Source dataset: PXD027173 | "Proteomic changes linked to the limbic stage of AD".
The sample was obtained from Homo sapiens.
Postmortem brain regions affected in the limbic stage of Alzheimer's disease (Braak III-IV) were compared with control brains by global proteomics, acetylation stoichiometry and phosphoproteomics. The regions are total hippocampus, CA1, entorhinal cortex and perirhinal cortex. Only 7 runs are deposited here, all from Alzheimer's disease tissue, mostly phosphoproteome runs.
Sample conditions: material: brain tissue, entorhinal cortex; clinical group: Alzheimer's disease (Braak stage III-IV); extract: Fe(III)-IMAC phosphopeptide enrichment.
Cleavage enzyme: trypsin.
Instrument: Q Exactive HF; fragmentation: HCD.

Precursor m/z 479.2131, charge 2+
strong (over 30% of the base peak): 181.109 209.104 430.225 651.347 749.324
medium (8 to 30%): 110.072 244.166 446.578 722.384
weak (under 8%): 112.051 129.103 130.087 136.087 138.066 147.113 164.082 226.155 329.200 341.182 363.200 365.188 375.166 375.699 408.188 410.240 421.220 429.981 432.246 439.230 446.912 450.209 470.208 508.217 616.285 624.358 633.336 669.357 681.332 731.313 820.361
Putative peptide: HAPGSPS[Phospho]PK
Certainty: very high
Not ruled out: none
Elemental formula: C38H61N12O15P
Mass error: -0.1 ppm
Share of listed intensity explained: 86%
Cleavages seen: 5 of 8
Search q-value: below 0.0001
Protein: Ankyrin-2 (ANK2, Q01484)
Species: Homo sapiens
Order taken from the database: P3-S5, P6-S7
Peaks accounted for:
m/z 110.072: Imm-H
m/z 129.103: y1-H2O+
m/z 130.087: y1-NH3+
m/z 147.113: y1+
m/z 181.109: a2+
m/z 209.104: b2+
m/z 226.155: y2-H2O+
m/z 244.166: y2+
m/z 375.166: y7++
m/z 410.240: y4-H3PO4+
m/z 430.225: precursor-H3PO4++
m/z 450.209: b5+
m/z 470.208: precursor-H2O++
m/z 508.217: y4+
m/z 616.285: b7-H3PO4+
m/z 651.347: y7-H3PO4+
m/z 722.384: y8-H3PO4+
m/z 731.313: y7-H2O+
m/z 749.324: y7+
m/z 820.361: y8+